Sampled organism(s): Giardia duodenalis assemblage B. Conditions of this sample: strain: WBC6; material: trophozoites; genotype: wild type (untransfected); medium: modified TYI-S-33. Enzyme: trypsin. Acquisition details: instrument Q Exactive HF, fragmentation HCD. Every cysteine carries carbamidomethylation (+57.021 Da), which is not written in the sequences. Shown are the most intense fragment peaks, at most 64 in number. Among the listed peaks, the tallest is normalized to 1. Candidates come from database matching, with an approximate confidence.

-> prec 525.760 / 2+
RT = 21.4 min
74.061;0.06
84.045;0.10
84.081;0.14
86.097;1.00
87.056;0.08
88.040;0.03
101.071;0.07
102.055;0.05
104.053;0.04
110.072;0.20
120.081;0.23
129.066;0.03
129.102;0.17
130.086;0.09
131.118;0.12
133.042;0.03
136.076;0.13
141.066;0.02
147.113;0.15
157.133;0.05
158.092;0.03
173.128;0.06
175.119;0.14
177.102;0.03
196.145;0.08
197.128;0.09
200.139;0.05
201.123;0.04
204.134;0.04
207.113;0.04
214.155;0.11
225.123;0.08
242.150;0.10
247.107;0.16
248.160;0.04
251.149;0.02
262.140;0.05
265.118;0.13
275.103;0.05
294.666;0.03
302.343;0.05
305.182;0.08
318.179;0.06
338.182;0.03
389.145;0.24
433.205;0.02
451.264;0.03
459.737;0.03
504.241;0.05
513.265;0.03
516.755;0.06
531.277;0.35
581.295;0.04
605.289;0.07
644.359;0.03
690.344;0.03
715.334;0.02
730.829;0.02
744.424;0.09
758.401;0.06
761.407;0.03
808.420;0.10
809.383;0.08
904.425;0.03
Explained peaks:
147.113: y1
204.134: y2
318.179: y3
433.205: y4
504.241: y5
605.289: y6
809.383: y8
242.150: b2
904.425: b9
129.102: y1-H2O
130.086: y1-NH3
225.123: b2-NH3
715.334: b7-H2O
101.071: a1
214.155: a2
516.755: prec-H2O++
74.061: immonium T
84.045: immonium Q-NH3
84.081: immonium K-NH3
86.097: immonium L/I
87.056: immonium N
88.040: immonium D
120.081: immonium F
Call: QLGFTADNGK (90%)
Mods: none
Molecular formula: C45H71N13O16
Calculated monoisotopic mass: 1049.5142 Da
Bond coverage: 7 of 9
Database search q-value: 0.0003